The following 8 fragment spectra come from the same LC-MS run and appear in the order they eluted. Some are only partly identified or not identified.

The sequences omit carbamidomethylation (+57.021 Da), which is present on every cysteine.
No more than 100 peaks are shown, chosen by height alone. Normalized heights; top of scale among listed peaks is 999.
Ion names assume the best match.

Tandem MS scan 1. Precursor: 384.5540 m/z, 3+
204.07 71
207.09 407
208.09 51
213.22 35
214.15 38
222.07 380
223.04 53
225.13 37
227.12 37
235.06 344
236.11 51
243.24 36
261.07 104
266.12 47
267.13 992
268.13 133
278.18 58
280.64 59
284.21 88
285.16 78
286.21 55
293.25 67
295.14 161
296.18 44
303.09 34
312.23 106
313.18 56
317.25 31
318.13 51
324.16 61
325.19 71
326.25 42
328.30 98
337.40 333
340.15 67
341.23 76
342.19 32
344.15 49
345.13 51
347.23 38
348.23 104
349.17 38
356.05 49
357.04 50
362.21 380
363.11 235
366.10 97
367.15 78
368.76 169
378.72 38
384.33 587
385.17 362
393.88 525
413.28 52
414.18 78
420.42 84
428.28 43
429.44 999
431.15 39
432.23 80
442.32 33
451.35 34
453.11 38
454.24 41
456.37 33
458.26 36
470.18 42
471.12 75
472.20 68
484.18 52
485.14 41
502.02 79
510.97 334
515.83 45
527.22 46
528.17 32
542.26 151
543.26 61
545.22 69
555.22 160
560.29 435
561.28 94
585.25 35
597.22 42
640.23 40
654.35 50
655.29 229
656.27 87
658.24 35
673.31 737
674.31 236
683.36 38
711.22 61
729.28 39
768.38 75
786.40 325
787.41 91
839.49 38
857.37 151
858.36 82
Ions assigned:
- 204.07: y2 +GK
- 261.07: y3 +G
- 362.21: y4 +T
- 560.29: y5 +K(+70.04)
- 673.31: y6 +I
- 337.40: y6(2+)
- 786.40: y7 +I
- 393.88: y7(2+)
- 857.37: y8 +A
- 429.44: y8(2+)
- 510.97: y9(2+) +Y
- 295.14: b2 +MY
- 366.10: b3 +A
- 328.30: y6-18(2+)
- 420.42: y8-18(2+)
- 267.13: a2
- 561.28: y5+i
- 674.31: y6+i
- 787.41: y7+i
- 858.36: y8+i
Proposed sequence: MYAIIK(+70.04)TGGK
Match probability: 0.85
Alternative assignments: none
Error: -1.6 ppm
Bond coverage: 8 of 9
Neutral mass: 1150.640 Da

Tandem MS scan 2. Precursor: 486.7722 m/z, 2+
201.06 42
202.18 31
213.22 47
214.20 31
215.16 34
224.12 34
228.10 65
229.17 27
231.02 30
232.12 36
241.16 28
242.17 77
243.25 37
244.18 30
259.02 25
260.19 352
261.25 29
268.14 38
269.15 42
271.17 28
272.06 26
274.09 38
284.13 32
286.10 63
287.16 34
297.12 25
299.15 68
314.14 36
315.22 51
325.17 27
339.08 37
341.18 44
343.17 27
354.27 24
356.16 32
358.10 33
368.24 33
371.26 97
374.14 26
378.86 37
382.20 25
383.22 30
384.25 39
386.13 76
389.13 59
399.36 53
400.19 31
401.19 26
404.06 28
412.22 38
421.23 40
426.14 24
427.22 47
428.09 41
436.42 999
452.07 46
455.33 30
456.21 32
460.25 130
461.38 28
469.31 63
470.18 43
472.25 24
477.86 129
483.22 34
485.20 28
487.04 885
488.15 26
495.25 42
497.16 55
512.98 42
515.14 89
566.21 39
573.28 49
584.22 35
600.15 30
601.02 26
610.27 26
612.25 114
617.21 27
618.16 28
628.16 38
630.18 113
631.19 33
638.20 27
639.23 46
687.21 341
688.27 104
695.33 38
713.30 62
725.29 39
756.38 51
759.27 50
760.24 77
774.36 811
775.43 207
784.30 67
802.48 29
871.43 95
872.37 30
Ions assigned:
- 260.19: y2 +LK
- 389.13: y3 +E
- 460.25: y4 +A
- 573.28: y5 +L
- 630.18: y6 +G
- 687.21: y7 +G
- 774.36: y8 +S
- 871.43: y9 +P
- 436.42: y9(2+)
- 286.10: b3 +TPS
- 343.17: b4 +G
- 584.22: b7 +GLA
- 713.30: b8 +E
- 242.17: y2-18
- 371.26: y3-18
- 612.25: y6-18
- 756.38: y8-18
- 268.14: b3-18
- 325.17: b4-18
- 566.21: b7-18
- 695.33: b8-18
- 477.86: precursor-18(2+)
- 461.38: y4+i
- 631.19: y6+i
- 688.27: y7+i
- 775.43: y8+i
- 872.37: y9+i
Proposed sequence: TPSGGLAELK
Match probability: 0.99
Alternative assignments: none
Error: +1.1 ppm
Bond coverage: 8 of 9
Neutral mass: 971.530 Da

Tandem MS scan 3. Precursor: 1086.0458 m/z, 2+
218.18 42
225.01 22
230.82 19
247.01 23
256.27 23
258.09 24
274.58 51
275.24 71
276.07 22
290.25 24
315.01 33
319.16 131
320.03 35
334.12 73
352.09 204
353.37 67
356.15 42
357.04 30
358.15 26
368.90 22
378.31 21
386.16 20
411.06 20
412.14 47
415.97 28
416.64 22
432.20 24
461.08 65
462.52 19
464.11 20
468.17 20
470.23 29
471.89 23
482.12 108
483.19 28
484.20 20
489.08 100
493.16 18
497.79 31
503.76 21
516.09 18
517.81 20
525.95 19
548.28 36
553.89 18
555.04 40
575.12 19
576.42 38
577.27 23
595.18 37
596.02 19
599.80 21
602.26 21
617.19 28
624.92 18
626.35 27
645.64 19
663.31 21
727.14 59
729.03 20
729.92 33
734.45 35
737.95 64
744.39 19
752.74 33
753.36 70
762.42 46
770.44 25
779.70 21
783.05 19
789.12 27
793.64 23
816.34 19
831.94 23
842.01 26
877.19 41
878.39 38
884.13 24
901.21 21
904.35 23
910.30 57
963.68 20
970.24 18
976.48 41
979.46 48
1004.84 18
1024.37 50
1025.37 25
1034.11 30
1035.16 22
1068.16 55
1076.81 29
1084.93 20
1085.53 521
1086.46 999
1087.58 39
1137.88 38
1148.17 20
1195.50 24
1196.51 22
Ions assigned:
- 218.18: y2 +AK
- 319.16: y3 +T
- 482.12: y4 +Y
- 595.18: y5 +L
- 1024.37: y10
- 352.09: b3 +TIH
- 489.08: b4 +H
- 663.31: b6 +SS
- 762.42: b7 +V
- 877.19: b8 +D
- 976.48: b9 +V
- 334.12: b3-18
- 461.08: a4
- 548.28: a5
- 483.19: y4+i
- 596.02: y5+i
- 1025.37: y10+i
Proposed sequence: TIHHSSVDVGIGDDAALYTAK via the M+1 peak
Match probability: 0.99
Alternative assignments: none
Bond coverage: 11 of 20
Neutral mass: 2170.077 Da (M+1 peak)

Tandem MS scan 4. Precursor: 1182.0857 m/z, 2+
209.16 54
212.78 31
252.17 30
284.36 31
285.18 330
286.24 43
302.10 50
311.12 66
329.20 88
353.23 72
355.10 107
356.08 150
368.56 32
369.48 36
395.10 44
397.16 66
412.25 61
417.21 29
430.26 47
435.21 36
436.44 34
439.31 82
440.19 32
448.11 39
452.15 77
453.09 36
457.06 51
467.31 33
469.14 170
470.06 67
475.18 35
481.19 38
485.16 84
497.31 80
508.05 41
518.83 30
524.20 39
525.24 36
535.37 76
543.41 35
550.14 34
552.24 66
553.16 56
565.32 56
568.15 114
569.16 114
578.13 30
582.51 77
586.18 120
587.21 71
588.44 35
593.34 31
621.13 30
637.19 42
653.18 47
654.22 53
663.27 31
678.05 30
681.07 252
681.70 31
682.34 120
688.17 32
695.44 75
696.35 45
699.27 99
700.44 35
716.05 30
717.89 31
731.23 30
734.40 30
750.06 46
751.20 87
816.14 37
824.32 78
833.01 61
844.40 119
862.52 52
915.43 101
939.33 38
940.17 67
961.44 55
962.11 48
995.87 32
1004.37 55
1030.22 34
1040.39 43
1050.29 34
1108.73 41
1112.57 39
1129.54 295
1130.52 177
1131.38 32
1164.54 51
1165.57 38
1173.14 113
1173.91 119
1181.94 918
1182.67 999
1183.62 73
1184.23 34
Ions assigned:
- 355.10: y3 +HAK
- 469.14: y4 +N
- 695.44: y6 +IL
- 824.32: y7 +E
- 961.44: y8 +H
- 1129.54: y10 +PA
- 285.18: b3 +GVQ
- 356.08: b4 +A
- 485.16: b5 +E
- 586.18: b6 +T
- 699.27: b7 +I
- 452.15: y4-17
- 568.15: b6-18
- 682.34: b7-17
- 844.40: b8-18
- 915.43: b9-18
- 1173.14: precursor-18(2+)
- 470.06: y4+i
- 696.35: y6+i
- 700.44: b7+i
- 1130.52: y10+i
Proposed sequence: GVQAETIYAN(+0.98)GEPAHEILNHAK
Match probability: 0.80
Alternative assignments: none
Neutral mass: 2362.157 Da

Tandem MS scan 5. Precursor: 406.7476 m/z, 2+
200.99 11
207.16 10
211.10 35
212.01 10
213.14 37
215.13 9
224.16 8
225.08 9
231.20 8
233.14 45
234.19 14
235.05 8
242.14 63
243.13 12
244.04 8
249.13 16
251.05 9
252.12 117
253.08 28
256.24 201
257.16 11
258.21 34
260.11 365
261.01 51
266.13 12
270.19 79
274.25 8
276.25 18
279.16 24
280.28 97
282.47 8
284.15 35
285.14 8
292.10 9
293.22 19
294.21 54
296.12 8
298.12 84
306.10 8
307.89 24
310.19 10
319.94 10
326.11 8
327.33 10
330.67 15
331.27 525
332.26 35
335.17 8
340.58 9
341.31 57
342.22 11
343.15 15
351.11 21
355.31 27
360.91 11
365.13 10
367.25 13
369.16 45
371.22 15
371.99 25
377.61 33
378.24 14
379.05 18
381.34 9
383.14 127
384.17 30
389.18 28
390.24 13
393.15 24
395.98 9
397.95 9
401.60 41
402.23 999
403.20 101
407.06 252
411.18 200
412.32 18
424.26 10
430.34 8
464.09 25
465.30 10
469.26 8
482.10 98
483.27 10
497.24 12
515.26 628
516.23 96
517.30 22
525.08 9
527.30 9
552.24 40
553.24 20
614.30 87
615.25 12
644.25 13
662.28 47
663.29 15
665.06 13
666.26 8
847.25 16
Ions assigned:
- 260.11: y2 +LK
- 331.27: y3 +A
- 402.23: y4 +A
- 515.26: y5 +L
- 258.21: y5(2+)
- 614.30: y6 +V
- 298.12: b3 +ES(-18.01)V
- 411.18: b4 +L
- 482.10: b5 +A
- 242.14: y2-18
- 393.15: b4-18
- 270.19: a3
- 383.14: a4
- 403.20: y4+i
- 412.32: b4+i
- 483.27: b5+i
- 516.23: y5+i
- 615.25: y6+i
Proposed sequence: ES(-18.01)VLAALK
Match probability: 0.65
Alternative assignments: E(-18.01)SVLAALK, probability 0.25
Same sequence; the site is what is uncertain.
Neutral mass: 811.481 Da

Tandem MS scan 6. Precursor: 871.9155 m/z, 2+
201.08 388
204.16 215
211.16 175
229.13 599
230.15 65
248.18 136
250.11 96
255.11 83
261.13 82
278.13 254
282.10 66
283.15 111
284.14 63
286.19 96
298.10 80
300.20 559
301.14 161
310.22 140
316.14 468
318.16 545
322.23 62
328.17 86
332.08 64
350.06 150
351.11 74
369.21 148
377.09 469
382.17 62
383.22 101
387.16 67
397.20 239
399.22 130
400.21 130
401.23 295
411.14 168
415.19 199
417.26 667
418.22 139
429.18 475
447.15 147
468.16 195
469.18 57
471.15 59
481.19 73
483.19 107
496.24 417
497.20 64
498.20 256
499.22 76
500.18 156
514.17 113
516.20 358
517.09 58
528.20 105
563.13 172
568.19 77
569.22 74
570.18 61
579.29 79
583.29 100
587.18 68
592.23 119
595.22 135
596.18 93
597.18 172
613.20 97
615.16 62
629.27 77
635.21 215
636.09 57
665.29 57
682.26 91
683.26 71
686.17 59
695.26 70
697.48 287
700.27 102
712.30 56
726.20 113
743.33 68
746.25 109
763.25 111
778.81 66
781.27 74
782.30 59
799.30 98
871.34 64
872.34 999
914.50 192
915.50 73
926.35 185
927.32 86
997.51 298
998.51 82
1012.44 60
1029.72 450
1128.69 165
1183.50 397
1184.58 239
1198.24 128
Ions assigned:
- 248.18: y2 +TK
- 411.14: y3 +Y
- 498.20: y4 +S
- 635.21: y5 +H
- 763.25: y6 +Q
- 926.35: y7 +Y
- 997.51: y8 +A
- 1183.50: y9 +W
- 697.48: y11(2+) +PI
- 350.06: b3 +GEY
- 447.15: b4 +P
- 746.25: b6 +IW
- 481.19: y4-17
- 332.08: b3-18
- 429.18: b4-18
- 799.30: b7-18
- 322.23: a3
- 636.09: y5+i
- 927.32: y7+i
- 998.51: y8+i
- 1184.58: y9+i
Proposed sequence: GEYPIWAYQHSYTK
Match probability: 0.99
Alternative assignments: none
Error: +3.7 ppm
Bond coverage: 10 of 13
Neutral mass: 1741.816 Da

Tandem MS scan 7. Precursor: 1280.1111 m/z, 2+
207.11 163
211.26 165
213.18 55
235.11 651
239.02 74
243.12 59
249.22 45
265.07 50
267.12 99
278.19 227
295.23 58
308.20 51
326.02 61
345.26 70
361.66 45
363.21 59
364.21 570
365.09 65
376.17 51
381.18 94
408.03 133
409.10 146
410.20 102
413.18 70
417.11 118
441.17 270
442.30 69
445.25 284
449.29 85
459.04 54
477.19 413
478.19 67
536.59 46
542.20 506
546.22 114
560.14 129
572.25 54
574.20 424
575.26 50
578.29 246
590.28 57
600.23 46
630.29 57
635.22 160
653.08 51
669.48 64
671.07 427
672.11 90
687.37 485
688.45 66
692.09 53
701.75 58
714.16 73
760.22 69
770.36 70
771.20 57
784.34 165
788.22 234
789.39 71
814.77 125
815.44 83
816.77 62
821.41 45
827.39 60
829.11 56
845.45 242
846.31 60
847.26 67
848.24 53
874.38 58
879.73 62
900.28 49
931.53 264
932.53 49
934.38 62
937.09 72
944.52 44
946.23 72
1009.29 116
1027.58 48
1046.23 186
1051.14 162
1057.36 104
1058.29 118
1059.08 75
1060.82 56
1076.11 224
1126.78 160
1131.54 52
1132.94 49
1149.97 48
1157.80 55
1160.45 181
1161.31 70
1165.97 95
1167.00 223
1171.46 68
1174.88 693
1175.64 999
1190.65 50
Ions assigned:
- 278.19: y2 +MK
- 441.17: y3 +Y
- 542.20: y4 +T
- 671.07: y5 +E
- 784.34: y6 +I
- 931.53: y7 +F
- 1160.45: y9 +ND
- 1174.88: y20(2+)
- 308.20: b3 +PLP
- 445.25: b4 +H
- 574.20: b5 +E
- 687.37: b6 +I
- 845.45: b8 +TG
- 1057.36: b10 +PD
- 1171.46: b11 +N
- 770.36: b7-18
- 827.39: b8-18
- 546.22: a5
- 442.30: y3+i
- 575.26: b5+i
- 672.11: y5+i
- 688.45: b6+i
- 846.31: b8+i
- 932.53: y7+i
- 1161.31: y9+i
Proposed sequence: PLPHEITGPDNDLNDFIETYMK
Match probability: 0.99
Alternative assignments: none
Error: +3.0 ppm
Bond coverage: 15 of 21
Neutral mass: 2558.208 Da

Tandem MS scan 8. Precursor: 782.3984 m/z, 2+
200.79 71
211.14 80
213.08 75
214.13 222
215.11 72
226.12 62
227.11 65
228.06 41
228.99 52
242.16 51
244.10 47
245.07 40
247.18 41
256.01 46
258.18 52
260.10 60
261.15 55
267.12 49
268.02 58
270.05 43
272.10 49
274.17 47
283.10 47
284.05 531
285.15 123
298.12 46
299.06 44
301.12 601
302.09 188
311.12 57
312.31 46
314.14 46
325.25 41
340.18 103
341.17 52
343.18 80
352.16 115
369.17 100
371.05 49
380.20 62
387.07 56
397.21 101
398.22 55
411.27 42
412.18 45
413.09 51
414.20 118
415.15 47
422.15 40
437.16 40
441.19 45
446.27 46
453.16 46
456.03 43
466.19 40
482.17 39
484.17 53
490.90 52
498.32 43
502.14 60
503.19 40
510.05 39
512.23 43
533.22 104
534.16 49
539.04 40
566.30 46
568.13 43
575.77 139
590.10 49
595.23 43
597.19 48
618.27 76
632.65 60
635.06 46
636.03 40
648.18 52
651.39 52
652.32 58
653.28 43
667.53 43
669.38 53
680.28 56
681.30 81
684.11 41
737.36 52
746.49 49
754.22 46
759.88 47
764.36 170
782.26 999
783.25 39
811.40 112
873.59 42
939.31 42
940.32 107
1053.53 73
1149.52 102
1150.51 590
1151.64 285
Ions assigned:
- 260.10: y2 +IK
- 446.27: y3 +W
- 533.22: y4 +S
- 648.18: y5 +D
- 811.40: y6 +Y
- 940.32: y7 +Q(+0.98)
- 1053.53: y8 +I
- 1150.51: y9 +P
- 575.77: y9(2+)
- 301.12: b2 +WN
- 414.20: b3 +L
- 242.16: y2-18
- 283.10: b2-18
- 284.05: b2-17
- 397.21: b3-17
- 534.16: y4+i
- 1151.64: y9+i
Proposed sequence: WNLPIQ(+0.98)YDSWIK
Match probability: 0.98
Alternative assignments: none
Error: +3.4 ppm
Bond coverage: 9 of 11
Neutral mass: 1562.782 Da

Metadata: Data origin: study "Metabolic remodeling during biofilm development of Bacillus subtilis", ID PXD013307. The material is from Bacillus subtilis subsp. subtilis NCIB 3610 = ATCC 6051 = DSM 10. Recorded for this sample: strain: NCIB 3610; material: pellicle biofilm cells; time: 28 h. Digestion was done with trypsin. Fragmented by HCD. MS2 resolution: low (0.5 m/z tolerance).